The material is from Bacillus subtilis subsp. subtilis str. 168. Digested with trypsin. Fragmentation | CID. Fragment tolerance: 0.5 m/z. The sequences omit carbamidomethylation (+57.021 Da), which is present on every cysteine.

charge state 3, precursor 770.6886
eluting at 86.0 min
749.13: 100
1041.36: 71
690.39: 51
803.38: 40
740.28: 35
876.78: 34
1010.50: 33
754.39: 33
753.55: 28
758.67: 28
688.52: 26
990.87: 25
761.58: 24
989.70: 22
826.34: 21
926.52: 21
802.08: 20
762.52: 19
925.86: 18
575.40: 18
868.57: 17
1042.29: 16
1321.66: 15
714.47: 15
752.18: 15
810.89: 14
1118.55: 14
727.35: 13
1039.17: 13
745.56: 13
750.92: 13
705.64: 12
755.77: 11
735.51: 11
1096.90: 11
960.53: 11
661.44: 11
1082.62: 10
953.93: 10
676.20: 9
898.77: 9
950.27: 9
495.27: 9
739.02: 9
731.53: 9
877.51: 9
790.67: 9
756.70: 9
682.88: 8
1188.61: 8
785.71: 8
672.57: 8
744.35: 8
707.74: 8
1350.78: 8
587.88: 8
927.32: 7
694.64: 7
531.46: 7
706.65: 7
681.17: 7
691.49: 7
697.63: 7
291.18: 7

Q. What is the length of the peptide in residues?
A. 20 residues long.

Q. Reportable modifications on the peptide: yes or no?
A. No, none.

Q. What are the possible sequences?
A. RTVCEENATMEWIDGNIGSK, 99%

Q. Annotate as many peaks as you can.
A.
m/z 291.18: y(3)+
m/z 531.46: b(9)++
m/z 575.40: y(6)+
m/z 587.88: b(10)-H2O++
m/z 661.44: b(11)++
m/z 676.20: y(12)++
m/z 690.39: y(7)+
m/z 691.49: y(7)+ 13C
m/z 745.56: b(12)-H2O++
m/z 754.39: b(12)++
m/z 802.08: b(13)-H2O++
m/z 803.38: y(8)+
m/z 810.89: b(13)++
m/z 868.57: b(14)++
m/z 953.93: b(16)++
m/z 960.53: b(8)+
m/z 989.70: y(9)+
m/z 1010.50: b(17)++
m/z 1039.17: b(18)++
m/z 1082.62: b(19)++
m/z 1118.55: y(10)+
m/z 1321.66: b(11)+
m/z 1350.78: y(12)+

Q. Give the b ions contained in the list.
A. b8, b9, b11, b12, b13, b14, b16, b17, b18 and b19.

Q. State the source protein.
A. Iron-sulfur cluster assembly protein SufB (sufB, O32162), residues 275 to 294.